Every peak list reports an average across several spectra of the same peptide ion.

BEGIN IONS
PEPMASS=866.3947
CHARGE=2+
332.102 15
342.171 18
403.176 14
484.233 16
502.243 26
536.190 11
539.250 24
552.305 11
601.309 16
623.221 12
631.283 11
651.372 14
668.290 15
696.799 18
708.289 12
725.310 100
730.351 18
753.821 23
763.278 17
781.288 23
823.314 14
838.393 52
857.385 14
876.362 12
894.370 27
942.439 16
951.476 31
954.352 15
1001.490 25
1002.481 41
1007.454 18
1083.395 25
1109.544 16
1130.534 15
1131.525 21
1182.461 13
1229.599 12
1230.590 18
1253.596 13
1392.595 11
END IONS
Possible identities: {"TDDFGSSALIGEGSYGR": "very strong"}
PTMs: none | Calculated monoisotopic mass: 1730.7748 Da | Intensity explained: 50% | Order taken from the database: T1-D3, S7-A8, G13-R17
Peak assignments: 539.250 -> y(5), 668.290 -> y(6), 725.310 -> y(7), 838.393 -> y(8), 951.476 -> y(9), 1109.544 -> y(11), 1253.596 -> y(13), 332.102 -> b(3), 536.190 -> b(5), 623.221 -> b(6), 781.288 -> b(8), 894.370 -> b(9), 1007.454 -> b(10), 708.289 -> y(7)-NH3, 763.278 -> b(8)-H2O, 876.362 -> b(9)-H2O, 857.385 -> p-H2O++

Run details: Origin (species): Zea mays. Fragmentation: CID.